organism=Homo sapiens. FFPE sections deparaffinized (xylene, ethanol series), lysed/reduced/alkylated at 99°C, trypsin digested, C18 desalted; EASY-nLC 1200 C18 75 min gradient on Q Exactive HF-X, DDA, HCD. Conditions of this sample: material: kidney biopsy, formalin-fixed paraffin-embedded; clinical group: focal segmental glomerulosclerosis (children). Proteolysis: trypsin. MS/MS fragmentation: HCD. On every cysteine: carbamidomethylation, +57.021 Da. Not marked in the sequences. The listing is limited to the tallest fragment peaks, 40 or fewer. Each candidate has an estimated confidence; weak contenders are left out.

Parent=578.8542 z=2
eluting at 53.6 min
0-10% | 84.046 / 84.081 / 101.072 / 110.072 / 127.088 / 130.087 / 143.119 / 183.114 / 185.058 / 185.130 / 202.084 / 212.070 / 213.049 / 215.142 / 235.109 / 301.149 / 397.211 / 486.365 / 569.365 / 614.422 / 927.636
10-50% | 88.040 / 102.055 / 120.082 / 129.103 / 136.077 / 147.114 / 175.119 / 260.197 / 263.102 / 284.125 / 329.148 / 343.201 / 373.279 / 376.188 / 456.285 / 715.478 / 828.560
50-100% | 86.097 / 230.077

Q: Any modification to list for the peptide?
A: No.

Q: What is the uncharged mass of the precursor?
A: Using (m/z − 1.00728) × 2, the mass is 1155.694 Da.

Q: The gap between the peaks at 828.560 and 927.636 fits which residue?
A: The spacing comes out at 99.076. That corresponds to valine (V), residue mass 99.068.

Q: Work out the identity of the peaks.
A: immonium Q-NH3 84.05; immonium K-NH3 84.08; immonium L/I 86.10; a1+ 88.04; immonium Q 101.07; y1-H2O+ 129.10; y1-NH3+ 130.09; y1+ 147.11; a2+ 202.08; b2-H2O+ 212.07; b2-NH3+ 213.05; int. LT 215.14; b2+ 230.08; y2+ 260.20; a3+ 301.15; b3+ 329.15; int. LTQ 343.20; y3+ 373.28; int. LTQI 456.29; y4+ 486.37; y5+ 614.42; y6+ 715.48; y7+ 828.56; y8+ 927.64

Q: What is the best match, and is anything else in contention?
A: DNVLTQIILK, near certain, 99%

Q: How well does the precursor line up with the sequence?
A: Referenced to the computed m/z of 578.8504, the error is +6.5 ppm.

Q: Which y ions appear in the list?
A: y1, y2, y3, y4, y5, y6, y7 and y8.